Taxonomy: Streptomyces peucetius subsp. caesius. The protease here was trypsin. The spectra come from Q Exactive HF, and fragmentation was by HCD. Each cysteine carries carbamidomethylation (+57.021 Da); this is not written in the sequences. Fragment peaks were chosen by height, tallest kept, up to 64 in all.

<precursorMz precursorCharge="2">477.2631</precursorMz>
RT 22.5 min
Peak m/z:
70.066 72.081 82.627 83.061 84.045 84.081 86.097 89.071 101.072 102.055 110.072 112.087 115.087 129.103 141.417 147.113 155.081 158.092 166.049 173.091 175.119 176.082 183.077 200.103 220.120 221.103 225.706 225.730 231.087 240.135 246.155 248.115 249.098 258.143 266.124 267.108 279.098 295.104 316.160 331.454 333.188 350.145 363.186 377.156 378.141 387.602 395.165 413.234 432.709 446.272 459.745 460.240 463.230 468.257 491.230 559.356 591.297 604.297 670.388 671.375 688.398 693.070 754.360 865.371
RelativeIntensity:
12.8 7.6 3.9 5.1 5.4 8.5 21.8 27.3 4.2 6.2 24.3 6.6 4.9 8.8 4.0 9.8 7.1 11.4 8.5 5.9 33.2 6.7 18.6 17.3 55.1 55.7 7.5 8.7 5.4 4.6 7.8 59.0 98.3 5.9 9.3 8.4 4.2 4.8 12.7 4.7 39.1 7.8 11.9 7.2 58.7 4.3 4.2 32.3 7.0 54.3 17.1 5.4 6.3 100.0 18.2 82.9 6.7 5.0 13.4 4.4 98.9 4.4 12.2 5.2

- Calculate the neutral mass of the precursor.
  From (m/z − 1.00728) × 2 we get 952.512 Da.

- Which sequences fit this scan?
  QHELLSAR
Est. probability: 99%

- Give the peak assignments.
  imm. E-H2O at 84.05, imm. L/I at 86.10, a1 at 101.07, imm. E at 102.06, imm. H at 110.07, imm. R-NH3 at 112.09, y1-NH3 at 158.09, y1 at 175.12, y2 at 246.16, b2-H2O at 248.12, b2-NH3 at 249.10, b2 at 266.12, int(HE) at 267.11, y3-NH3 at 316.16, y3 at 333.19, b3-H2O at 377.16, b3-NH3 at 378.14, b3 at 395.17, y7++ at 413.23, y4 at 446.27, parent-H2O++ at 468.26, b4-NH3 at 491.23, y5 at 559.36, y6-H2O at 670.39, y6-NH3 at 671.38, y6 at 688.40

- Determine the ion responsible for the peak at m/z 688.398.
  m/z 688.398 corresponds to y6, i.e. the last 6 residues (ELLSAR), charge 1+.

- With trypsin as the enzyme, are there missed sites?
  No missed sites.

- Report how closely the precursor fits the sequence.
  From the calculated m/z, 477.2618, an error of +2.7 ppm follows.